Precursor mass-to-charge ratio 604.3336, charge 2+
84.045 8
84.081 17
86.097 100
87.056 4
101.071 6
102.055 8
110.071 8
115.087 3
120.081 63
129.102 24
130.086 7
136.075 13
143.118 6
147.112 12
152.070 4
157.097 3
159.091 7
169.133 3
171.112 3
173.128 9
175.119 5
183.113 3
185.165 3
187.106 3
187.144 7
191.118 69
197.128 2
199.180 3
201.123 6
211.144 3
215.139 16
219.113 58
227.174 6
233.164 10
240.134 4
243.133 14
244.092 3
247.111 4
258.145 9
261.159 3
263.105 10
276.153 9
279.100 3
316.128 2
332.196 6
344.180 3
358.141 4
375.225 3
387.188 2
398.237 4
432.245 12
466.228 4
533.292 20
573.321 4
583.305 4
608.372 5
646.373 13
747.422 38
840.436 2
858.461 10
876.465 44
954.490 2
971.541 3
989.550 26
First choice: AFIETLTGVEK
Conf.: 99%
Chemical formula: C55H90N12O18; Calculated mass: 1206.6496 Da; Observed mass: 1206.653 Da; Order taken from the database: A1-F2
Labelled peaks: 147.112 y1 | 276.153 y2 | 375.225 y3 | 432.245 y4 | 533.292 y5 | 646.373 y6 | 747.422 y7 | 876.465 y8 | 989.550 y9 | 219.113 b2 | 332.196 b3 | 129.102 y1-H2O | 130.086 y1-NH3 | 258.145 y2-H2O | 858.461 y8-H2O | 971.541 y9-H2O | 191.118 a2 | 157.097 int. GV | 187.144 int. TL-CO | 197.128 int. TL-H2O | 215.139 int. TL | 233.164 int. FI-CO | 243.133 int. IE | 261.159 int. FI | 344.180 int. IET | 387.188 int. TGVE | 84.045 imm. E-H2O | 84.081 imm. K-NH3 | 86.097 imm. L/I | 102.055 imm. E | 120.081 imm. F

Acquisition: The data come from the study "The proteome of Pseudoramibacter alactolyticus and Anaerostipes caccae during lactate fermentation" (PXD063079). Species in the dataset: Anaerostipes caccae and Pseudoramibacter alactolyticus. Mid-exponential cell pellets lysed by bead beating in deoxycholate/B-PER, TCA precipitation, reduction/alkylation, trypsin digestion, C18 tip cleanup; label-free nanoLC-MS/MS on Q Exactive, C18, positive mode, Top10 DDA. Digestion enzyme: trypsin. MS instrument: Q Exactive | fragmentation: HCD.